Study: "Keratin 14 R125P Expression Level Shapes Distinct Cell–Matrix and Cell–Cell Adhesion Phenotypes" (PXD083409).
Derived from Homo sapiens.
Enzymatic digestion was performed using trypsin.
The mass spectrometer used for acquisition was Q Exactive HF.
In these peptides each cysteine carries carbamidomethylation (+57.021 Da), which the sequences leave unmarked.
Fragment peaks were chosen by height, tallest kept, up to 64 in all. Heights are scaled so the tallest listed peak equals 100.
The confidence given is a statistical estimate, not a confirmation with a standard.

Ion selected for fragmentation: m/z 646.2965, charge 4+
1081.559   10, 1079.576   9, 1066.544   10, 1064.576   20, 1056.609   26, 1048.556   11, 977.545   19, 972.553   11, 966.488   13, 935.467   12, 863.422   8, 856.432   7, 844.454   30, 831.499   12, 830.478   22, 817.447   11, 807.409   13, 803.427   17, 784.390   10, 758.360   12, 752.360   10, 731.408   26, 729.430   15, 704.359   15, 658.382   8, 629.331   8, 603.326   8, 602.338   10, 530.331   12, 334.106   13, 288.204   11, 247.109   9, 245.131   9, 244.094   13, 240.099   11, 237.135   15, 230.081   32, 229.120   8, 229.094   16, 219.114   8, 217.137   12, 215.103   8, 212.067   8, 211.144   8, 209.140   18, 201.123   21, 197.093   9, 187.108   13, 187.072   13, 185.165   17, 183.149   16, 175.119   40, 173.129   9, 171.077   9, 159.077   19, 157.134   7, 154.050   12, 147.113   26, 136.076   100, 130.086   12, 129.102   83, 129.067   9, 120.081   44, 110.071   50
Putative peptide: YM[+15.9949]EDYHQFHEDVKDAQELLR, probable, 90%
Modifications: oxidation on M2 | Molecular formula: C113H164N30O38S | Calculated monoisotopic mass: 2581.1544 Da | Mass error: +1.0 ppm | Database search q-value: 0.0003 | Taxon: Homo sapiens | Residues whose order the peaks leave open: Y1-V12, A15-Q16, E17-L18
Peak labels:
175.119 → y1
288.204 → y2
530.331 → y4
729.430 → y6
844.454 → y7
972.553 → y8
247.109 → b2-64
110.071 → Imm-H
120.081 → Imm-F
136.076 → Imm-Y